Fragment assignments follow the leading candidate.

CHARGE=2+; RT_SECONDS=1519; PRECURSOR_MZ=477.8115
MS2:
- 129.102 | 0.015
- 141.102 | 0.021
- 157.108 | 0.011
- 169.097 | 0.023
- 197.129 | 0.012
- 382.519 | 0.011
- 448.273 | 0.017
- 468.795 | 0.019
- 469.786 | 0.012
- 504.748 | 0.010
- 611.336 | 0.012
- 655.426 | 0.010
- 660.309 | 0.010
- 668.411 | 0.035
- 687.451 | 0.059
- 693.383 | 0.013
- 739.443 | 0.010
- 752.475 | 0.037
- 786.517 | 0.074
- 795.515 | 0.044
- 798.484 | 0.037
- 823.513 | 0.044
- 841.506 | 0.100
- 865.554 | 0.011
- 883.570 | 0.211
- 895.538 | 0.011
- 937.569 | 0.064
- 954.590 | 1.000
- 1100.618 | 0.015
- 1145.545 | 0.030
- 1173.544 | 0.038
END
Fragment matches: 141.102 is a2, 169.097 is b2, 687.451 is y6, 786.517 is y7, 795.515 is a8, 823.513 is b8, 865.554 is y8-H2O, 883.570 is y8
Putative peptide: APVKRASLL (0.65); or APKRVSLAL (0.25)
Different peptides fit this precursor.

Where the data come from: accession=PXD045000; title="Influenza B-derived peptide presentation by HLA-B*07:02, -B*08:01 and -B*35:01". Species sampled: Homo sapiens. Which protease was used? None; the peptides were measured undigested. The experiment used Q Exactive as its mass spectrometer.